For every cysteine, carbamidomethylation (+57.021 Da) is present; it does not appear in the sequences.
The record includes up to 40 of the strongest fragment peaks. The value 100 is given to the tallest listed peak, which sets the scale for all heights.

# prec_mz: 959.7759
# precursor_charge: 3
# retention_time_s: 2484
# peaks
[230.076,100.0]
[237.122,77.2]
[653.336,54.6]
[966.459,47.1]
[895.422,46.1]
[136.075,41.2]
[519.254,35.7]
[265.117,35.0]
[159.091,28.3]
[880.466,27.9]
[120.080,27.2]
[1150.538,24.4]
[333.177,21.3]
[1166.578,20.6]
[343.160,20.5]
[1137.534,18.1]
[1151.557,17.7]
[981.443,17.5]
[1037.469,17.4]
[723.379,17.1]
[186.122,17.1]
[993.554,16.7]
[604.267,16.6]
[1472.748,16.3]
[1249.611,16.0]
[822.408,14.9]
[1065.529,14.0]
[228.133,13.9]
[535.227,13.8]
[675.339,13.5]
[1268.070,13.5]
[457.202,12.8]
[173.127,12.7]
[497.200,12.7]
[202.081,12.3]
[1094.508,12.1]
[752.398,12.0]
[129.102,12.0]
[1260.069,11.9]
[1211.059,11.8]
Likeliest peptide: DNLNFSLLSDEDHQVAEQFGVWGEK [90%]
Modifications: none; Formula: C127H185N33O44; Calculated monoisotopic mass: 2876.3253 Da; Mass error: -6.8 ppm; Share of listed intensity explained: 44%; Bond coverage: 11 of 24; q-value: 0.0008; From protein: thioredoxin-dependent peroxiredoxin (VC_2160, Q9KQ44); Protein positions: 85-109; Organism: Vibrio cholerae; Stretches of unproven order: D1-N2, S6-L7, L8-Q14, A16-Q18, G20-V21, G23-K25
Labelled peaks: b2 = 230.076 | y4 = 519.254 | immonium W = 159.091 | immonium F = 120.080 | y10 = 1150.538 | y3 = 333.177 | b3 = 343.160 | y20++ = 1137.534 | y18++ = 1037.469 | b5 = 604.267 | y11 = 1249.611 | y7 = 822.408 | internal-NL = 228.133 | y6 = 675.339 | y22++ = 1268.070 | b4 = 457.202 | a2 = 202.081 | y1-H2O = 129.102 | y21++ = 1211.059

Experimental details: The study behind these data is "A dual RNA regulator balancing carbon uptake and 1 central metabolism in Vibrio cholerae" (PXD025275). Taxon: Vibrio cholerae O1 biovar El Tor str. N16961. Protease: trypsin. MS instrument: Q Exactive Plus | fragmentation: HCD.